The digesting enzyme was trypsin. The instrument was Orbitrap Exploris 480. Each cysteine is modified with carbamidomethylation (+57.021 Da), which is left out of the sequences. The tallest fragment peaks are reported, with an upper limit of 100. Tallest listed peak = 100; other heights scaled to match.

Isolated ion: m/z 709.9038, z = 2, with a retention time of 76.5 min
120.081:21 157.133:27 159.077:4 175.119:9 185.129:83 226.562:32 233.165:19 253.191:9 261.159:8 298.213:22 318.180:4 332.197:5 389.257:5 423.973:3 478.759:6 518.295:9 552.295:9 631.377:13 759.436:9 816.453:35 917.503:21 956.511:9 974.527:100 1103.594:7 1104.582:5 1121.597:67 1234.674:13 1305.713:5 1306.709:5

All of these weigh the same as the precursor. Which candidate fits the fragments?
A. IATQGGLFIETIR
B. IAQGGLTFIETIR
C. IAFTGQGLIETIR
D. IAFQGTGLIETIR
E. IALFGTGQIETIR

E

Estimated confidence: 0.99
Ion assignments: 120.081 -> immonium F, 157.133 -> a2+, 159.077 -> int(GT), 175.119 -> y1+, 185.129 -> b2+, 233.165 -> int(LF-CO), 261.159 -> int(LF), 298.213 -> b3+, 318.180 -> int(LFG), 332.197 -> int(ALF), 478.759 -> y9-H2O++, 518.295 -> y4+, 552.295 -> y10-H2O++, 631.377 -> y5+, 759.436 -> y6+, 816.453 -> y7+, 917.503 -> y8+, 956.511 -> y9-H2O+, 974.527 -> y9+, 1103.594 -> y10-H2O+, 1121.597 -> y10+, 1234.674 -> y11+, 1305.713 -> y12+, 1306.709 -> y12+ iso1